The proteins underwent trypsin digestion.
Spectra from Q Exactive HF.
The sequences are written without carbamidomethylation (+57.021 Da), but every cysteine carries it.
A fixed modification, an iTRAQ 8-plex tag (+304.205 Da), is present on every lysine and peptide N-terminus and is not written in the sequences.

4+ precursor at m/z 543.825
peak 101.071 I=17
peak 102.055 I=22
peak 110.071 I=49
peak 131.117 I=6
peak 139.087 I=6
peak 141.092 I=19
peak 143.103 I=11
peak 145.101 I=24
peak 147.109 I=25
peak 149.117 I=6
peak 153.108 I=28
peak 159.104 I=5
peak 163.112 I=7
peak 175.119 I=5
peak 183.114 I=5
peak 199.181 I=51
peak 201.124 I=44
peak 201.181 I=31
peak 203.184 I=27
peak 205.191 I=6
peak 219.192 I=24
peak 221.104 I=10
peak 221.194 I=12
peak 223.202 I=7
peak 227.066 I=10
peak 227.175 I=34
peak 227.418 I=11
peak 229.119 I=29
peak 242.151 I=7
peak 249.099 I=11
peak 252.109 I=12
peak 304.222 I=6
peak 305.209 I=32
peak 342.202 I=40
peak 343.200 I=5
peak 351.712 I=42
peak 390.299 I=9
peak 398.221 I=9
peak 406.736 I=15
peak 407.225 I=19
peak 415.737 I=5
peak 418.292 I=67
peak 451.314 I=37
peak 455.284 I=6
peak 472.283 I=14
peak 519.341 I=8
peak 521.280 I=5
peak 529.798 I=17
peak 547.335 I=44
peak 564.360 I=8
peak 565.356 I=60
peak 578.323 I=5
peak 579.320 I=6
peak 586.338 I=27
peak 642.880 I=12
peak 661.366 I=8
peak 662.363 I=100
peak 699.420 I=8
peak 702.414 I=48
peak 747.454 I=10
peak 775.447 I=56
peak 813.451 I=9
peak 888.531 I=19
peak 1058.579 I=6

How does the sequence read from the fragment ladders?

A neutral mass of 2171.271 Da follows from the precursor at m/z 543.825 with charge 4+.

y-ion ladder, read starting at the C-terminus, from H2O plus a proton (19.018):
y1 451.314: +432.296 = K(+304.21)
y2 565.356: +114.042 = N
y3 702.414: +137.058 = H
y ion 1058.579: +356.165 = residues left unassigned
Gap between the last y ion and the whole peptide (MH+): 1113.70 = residues left unassigned

From a start of one proton (1.007), the b ions read from the N-terminal end:
b1 418.292: +417.285 = L/I with the terminal +304.21
b2 547.335: +129.043 = E
b3 662.363: +115.028 = tentatively D
b4 775.447: +113.084 = L/I
b5 888.531: +113.084 = L/I

Given the precursor mass, the b ion at 888.531 and the y ion at 1058.579 break bonds that are 226.18 apart: tentatively L/I + L/I

These steps get as far as LE<115.028>LL<226.18><356.165>HNK, leaving the gaps open. L stands for leucine or isoleucine, which have the same mass.

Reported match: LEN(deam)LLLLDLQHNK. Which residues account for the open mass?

The gap of 115.028 is N(deam), calculated 115.027.
The gap of 226.18 is LL, calculated 226.168.
The gap of 356.165 is DLQ, calculated 356.170.
Peptide mass: 2171.278 Da (calculated).

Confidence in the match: almost certain, 99%
Annotated peaks:
ion	m/z
y1	451.314
y2	565.356
y3	702.414
y3^2+	351.712
y4^2+	415.737
y5^2+	472.283
y6	1058.579
y6^2+	529.798
y7^2+	586.338
y8^2+	642.880
y9^2+	699.420
b1	418.292
b2	547.335
b3	662.363
b4	775.447
b5	888.531
y3-NH3^2+	343.200
y4-NH3	813.451
y4-NH3^2+	407.225
y6-NH3^2+	521.280
y10-NH3^2+	747.454
a1	390.299
a2	519.341
LL-CO internal	199.181
N(deam)L-CO internal	201.124
LL internal	227.175
N(deam)L internal	229.119
LQ internal	242.151
HN internal	252.109
N(deam)LL internal	342.202
N(deam)LLL internal	455.284
immonium Q	101.071
immonium E	102.055
immonium H	110.071
intact tag	305.209